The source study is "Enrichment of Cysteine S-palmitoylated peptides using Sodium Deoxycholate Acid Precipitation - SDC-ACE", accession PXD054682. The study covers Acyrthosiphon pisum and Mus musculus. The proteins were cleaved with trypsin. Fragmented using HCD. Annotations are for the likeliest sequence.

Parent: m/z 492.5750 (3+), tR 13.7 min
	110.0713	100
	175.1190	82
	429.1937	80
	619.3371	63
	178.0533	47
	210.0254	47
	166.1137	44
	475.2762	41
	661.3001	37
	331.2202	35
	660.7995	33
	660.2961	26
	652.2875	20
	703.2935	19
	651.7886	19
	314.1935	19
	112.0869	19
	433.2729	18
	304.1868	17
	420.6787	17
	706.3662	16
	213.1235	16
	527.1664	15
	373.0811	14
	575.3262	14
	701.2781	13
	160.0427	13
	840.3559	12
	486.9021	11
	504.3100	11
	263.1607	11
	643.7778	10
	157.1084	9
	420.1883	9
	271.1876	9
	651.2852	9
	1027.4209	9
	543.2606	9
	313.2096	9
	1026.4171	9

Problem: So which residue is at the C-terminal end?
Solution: That is arginine (R).

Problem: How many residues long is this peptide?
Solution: It contains 9 residues.

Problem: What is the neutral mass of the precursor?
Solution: With 1.00728 as the proton mass, (m/z − 1.00728) × 3 = 1474.703 Da.

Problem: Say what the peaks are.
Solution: {"y1+ +R": 175.1190, "y2+ +R": 331.2202, "y2++": 166.1137, "y6++": 429.1937, "b1+ +[TMTpro]-Q": 433.2729, "b2+ +A": 504.3100, "b3+ +D": 619.3371, "y1-H2O+": 157.1084, "y2-H2O+": 313.2096, "y2-NH3+": 314.1935, "y4-NH3+": 543.2606, "y5-NH3+": 703.2935, "y6-NH3+": 840.3559, "y6-H2O++": 420.1883, "y6-NH3++": 420.6787, "y8-NH3+": 1026.4171, "prec-NH3+++": 486.9021, "DHC[Carbamidomethyl]N internal": 527.1664, "H immonium": 110.0713, "R-NH3 immonium": 112.0869, "y8-NH3+ isotope": 1027.4209}

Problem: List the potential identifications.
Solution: [TMTpro]-QADHC[Carbamidomethyl]NDRR (0.99)

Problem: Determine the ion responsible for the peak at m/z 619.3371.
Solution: Identity of m/z 619.3371: b3+ - the first 3 residues (QAD), charge 1+.

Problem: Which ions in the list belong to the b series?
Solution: b1, b2 and b3.

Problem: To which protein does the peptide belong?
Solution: DIS3-like exonuclease 2 (Dis3l2, Q8CI75, Mus musculus), residues 733 to 741.